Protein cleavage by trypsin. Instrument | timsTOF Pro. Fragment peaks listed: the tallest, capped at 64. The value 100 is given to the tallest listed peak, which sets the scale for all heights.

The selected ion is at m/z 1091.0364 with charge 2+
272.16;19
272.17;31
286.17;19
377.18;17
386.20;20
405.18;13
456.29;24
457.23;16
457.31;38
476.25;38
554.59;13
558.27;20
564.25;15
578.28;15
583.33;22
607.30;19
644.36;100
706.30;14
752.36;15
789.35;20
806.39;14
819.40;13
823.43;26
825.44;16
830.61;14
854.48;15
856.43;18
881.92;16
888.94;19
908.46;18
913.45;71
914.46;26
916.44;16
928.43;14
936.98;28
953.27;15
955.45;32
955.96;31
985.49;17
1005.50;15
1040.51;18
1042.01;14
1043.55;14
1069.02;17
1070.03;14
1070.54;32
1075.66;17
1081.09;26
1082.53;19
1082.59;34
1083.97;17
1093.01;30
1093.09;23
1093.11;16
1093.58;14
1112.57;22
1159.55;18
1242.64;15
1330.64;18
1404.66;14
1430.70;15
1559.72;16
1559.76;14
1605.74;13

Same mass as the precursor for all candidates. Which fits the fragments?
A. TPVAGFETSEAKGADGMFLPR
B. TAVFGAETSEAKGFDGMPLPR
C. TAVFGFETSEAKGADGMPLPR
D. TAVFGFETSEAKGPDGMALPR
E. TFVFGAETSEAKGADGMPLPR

Which one? D, TAVFGFETSEAKGPDGMALPR.

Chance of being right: 0.99
Ions assigned:
272.16	b3
272.17	y2
386.20	internal EAKG
456.29	y4
476.25	b5
644.36	y6
752.36	b7
789.35	b16-NH3^2
856.43	y8
881.92	y17^2
913.45	y9
955.45	b19^2
1040.51	y20^2
1082.53	prec-NH3^2
1112.57	y11
1404.66	b14-H2O